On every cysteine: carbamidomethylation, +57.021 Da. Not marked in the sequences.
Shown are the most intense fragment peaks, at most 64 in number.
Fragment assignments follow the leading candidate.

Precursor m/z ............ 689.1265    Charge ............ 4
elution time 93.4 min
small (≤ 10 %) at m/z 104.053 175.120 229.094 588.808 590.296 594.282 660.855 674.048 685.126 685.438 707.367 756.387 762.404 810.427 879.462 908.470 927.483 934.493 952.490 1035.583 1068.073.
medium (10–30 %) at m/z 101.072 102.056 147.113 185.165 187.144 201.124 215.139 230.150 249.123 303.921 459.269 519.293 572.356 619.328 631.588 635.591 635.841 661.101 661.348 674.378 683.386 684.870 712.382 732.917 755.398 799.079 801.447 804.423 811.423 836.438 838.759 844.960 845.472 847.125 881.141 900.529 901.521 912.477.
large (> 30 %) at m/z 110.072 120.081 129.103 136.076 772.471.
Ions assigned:
175.120	y1
459.269	y4
572.356	y5
685.438	y6
772.471	y7
900.529	y8
519.293	y9^2
683.386	y12^2
732.917	y13^2
801.447	y14^2
844.960	y15^2
901.521	y16^2
674.048	y18^3
1068.073	y19^2
712.382	y19^3
755.398	y20^3
804.423	y21^3
847.125	y22^3
635.591	y22^4
660.855	y23^4
215.139	b2
952.490	b8
927.483	b16^2
661.348	b17^3
674.378	y12-H2O^2
836.438	y15-NH3^2
187.144	a2
684.870	precursor-NH3^4
201.124	internal LS
230.150	internal TK
101.072	imm(Q)
102.056	imm(E)
110.072	imm(H)
120.081	imm(F)
635.841	y22^4 iso1
661.101	y23^4 iso1
685.126	precursor-NH3^4 iso1
Matches:
1. ITKFEN[Deamidated]AFLSHVISQHQSLLGNIR [75%]
2. ITKFENAFLSHVISQHQSLLGNIR with an M+1 precursor [5%]

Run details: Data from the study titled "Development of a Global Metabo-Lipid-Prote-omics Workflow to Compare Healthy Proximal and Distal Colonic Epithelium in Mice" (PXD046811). The sample comes from Mus musculus. Recorded for this sample: genotype: wild type; health: healthy. Protease used: trypsin. Measured on Q Exactive HF-X (HCD).